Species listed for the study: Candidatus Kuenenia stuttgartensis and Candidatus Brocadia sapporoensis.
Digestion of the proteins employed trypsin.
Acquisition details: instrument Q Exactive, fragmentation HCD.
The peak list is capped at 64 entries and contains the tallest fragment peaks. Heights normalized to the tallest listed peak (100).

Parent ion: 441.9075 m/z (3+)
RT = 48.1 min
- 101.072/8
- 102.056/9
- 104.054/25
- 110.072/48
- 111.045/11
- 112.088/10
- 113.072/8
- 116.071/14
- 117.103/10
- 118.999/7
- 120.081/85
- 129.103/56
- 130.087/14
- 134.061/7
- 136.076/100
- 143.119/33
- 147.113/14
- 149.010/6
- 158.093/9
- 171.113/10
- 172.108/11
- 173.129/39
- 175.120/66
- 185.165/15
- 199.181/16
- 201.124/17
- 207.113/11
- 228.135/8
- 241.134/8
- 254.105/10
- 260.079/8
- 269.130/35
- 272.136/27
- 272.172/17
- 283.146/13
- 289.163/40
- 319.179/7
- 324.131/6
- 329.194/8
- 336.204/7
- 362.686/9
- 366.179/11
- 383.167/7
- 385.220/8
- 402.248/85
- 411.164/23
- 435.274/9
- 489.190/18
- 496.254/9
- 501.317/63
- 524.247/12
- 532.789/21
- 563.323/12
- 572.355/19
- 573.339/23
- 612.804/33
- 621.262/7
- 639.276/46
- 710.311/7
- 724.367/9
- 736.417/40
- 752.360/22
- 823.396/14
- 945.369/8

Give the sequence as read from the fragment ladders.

Neutral mass 1322.701 Da (precursor m/z 441.9075, 3+).

y ions, from the C-terminus, starting at water plus a proton (19.018):
y1 175.120: +156.102 = R
y2 289.163: +114.043 = N
y3 402.248: +113.085 = L/I
y4 501.317: +99.069 = V
y5 572.355: +71.038 = A
Beyond the last y ion, up to the whole peptide (MH+): 751.35 = unidentified residues

b ladder (N-terminus first), start = proton (1.007):
b ion 411.164: +410.157 = unidentified residues
b ion 524.247: +113.083 = L/I
b ion 639.276: +115.029 = D
b ion 752.360: +113.084 = L/I
b ion 823.396: +71.036 = A

Together the steps give <gap 410.157>LDLAVLNR, with each open stretch written as its mass. Mass does not tell L from I, so L stands for either.

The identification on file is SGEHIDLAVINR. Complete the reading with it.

The gap of 410.157 is SGEH, calculated 410.155.
Whole peptide: calculated 1322.694 Da, measured 1322.701.

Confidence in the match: 99%
Ion assignments: 175.12: y1; 289.16: y2; 402.25: y3; 501.32: y4; 572.36: y5; 411.16: b4; 524.25: b5; 639.28: b6; 752.36: b7; 823.40: b8; 158.09: y1-17; 272.14: y2-17; 385.22: y3-17; 621.26: b6-18; 383.17: a4; 496.25: a5; 724.37: a7; 324.13: int GEH; 366.18: int HID; 102.06: Imm-E; 110.07: Imm-H; 112.09: Imm-R-17